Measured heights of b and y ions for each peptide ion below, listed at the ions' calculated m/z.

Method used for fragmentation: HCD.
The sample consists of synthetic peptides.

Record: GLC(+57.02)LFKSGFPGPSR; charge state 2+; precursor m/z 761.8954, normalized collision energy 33
171.113 = 70 b2
175.119 = 110 y1
262.151 = 10 y2
331.143 = 830 b3
359.204 = 50 y3
416.225 = 110 y4
444.228 = 160 b4
466.751 = 60 y9^2
513.278 = 550 y5
540.285 = 60 y10^2
591.296 = 80 b5
596.827 = 40 y11^2
660.346 = 100 y6
676.843 = 250 y12^2
717.368 = 400 y7
719.391 = 20 b6
733.385 = 50 y13^2
804.400 = 1000 y8
806.423 = 90 b7
863.444 = 20 b8
932.495 = 690 y9
1010.513 = 70 b9
1079.563 = 670 y10
1192.647 = 200 y11
1348.672 = 10 b13
1352.678 = 70 y12

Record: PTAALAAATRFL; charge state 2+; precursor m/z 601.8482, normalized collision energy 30
199.108 = 270 b2
270.145 = 280 b3
341.182 = 540 b4
435.271 = 30 y3
454.266 = 240 b5
462.767 = 140 b10^2
525.303 = 160 b6
536.319 = 150 y4
596.340 = 60 b7
607.356 = 280 y5
667.377 = 30 b8
678.393 = 620 y6
749.430 = 1000 y7
862.515 = 560 y8
924.526 = 40 b10
933.552 = 360 y9
1004.589 = 500 y10
1105.636 = 220 y11

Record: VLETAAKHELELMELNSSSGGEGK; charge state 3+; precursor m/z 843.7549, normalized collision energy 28
147.113 = 170 y1
204.134 = 170 y2
213.160 = 490 b2
342.202 = 330 b3
447.220 = 130 y5
490.264 = 70 b9^2
534.252 = 200 y6
546.806 = 150 b10^2
611.327 = 450 b11^2
621.284 = 310 y7
667.869 = 380 b12^2
708.316 = 500 y8
713.419 = 110 b7
733.390 = 70 b13^2
797.911 = 440 b14^2
822.359 = 1000 y9
854.453 = 150 b15^2
911.474 = 90 b16^2
935.443 = 630 y10
972.970 = 100 y18^2
1044.007 = 130 y20^2
1064.485 = 540 y11
1094.531 = 250 y21^2
1159.052 = 340 y22^2
1195.526 = 370 y12
1215.594 = 70 y23^2
1221.647 = 80 b11
1308.610 = 130 y13
1334.731 = 110 b12
1437.653 = 80 y14
1679.779 = 90 y16

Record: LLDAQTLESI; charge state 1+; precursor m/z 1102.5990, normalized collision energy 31
132.102 = 50 y1
219.134 = 110 y2
227.175 = 440 b2
342.202 = 1000 b3
348.177 = 100 y3
413.239 = 520 b4
541.298 = 450 b5
562.308 = 70 y5
642.346 = 820 b6
755.430 = 180 b7
884.472 = 80 b8
971.504 = 60 b9

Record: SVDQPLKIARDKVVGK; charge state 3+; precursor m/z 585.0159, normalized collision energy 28
147.113 = 160 y1
187.108 = 290 b2
204.134 = 150 y2
302.135 = 100 b3
303.203 = 70 y3
402.271 = 30 y4
430.193 = 40 b4
493.311 = 30 y9^2
530.366 = 40 y5
613.901 = 40 y11^2
645.393 = 20 y6
662.427 = 660 y12^2
676.388 = 40 b12^2
725.922 = 40 b13^2
726.456 = 170 y13^2
775.457 = 190 b14^2
783.970 = 1000 y14^2
803.967 = 70 b15^2